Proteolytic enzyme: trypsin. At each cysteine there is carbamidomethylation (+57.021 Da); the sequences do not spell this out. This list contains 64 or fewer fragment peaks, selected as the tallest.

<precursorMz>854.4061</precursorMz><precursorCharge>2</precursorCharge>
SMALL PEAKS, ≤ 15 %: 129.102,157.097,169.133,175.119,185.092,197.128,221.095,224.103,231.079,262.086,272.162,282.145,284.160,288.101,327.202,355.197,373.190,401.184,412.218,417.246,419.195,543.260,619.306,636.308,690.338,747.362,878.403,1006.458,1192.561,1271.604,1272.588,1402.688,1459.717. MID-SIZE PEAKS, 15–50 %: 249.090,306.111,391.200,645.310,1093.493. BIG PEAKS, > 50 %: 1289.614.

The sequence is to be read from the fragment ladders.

The 2+ precursor at m/z 854.4061 corresponds to a neutral mass of 1706.798 Da.

With water plus a proton (19.018) as the starting point, the y ladder from the C-terminus reads:
y1 175.119: +156.101 = R
y3 417.246: +242.127 = possibly E + L/I, or K + N (order not shown)
y5 619.306: +202.060 = possibly A + M, or D + S (order not shown)
y6 690.338: +71.032 = A
y7 747.362: +57.024 = G
y8 878.403: +131.041 = M
y9 1006.458: +128.055 = Q
y10 1093.493: +87.035 = S
y11 1192.561: +99.068 = V
y12 1289.614: +97.053 = P
y13 1402.688: +113.074 = L/I
y14 1459.717: +57.029 = G
Gap from the last y ion to MH+: 248.09 = possibly M(+15.99) + T (order not shown)

Starting from a proton (1.007), the b series reads from the N-terminus:
b2 249.090: +248.083 = possibly M(+15.99) + T (order not shown)
b3 306.111: +57.021 = G
b4 419.195: +113.084 = L/I

Combined: (248.083 Da)GLPVSQMGA(202.060 Da)(242.127 Da)R. These steps give only the mass of each gap. Mass does not tell L from I, so L stands for either.

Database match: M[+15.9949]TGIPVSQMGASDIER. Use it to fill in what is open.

- M[+15.9949]T: calculated 248.083, observed 248.083
- SD: calculated 202.059, observed 202.060
- IE: calculated 242.127, observed 242.127
Its calculated mass is 1706.797 Da, and the precursor gives 1706.798.

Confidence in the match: 0.99
Fragment matches: 1289.614 = y12, 249.090 = b2, 391.200 = a4, 306.111 = b3, 1093.493 = y10, 645.310 = y12(2+), 419.195 = b4, 747.362 = y7, 878.403 = y8, 417.246 = y3, 288.101 = b3-H2O, 175.119 = y1, 169.133 = internal PV-CO, 1006.458 = y9, 1459.717 = y14, 401.184 = b4-H2O, 1192.561 = y11, 221.095 = a2, 197.128 = internal PV, 1271.604 = y12-H2O, 619.306 = y5, 1272.588 = y12-NH3, 355.197 = b4-CH4SO, 690.338 = y6, 272.162 = internal TGI, 284.160 = internal PVS, 1402.688 = y13, 412.218 = internal PVSQ, 636.308 = y12-H2O(2+), 231.079 = b2-H2O, 185.092 = b2-CH4SO, 543.260 = internal PVSQM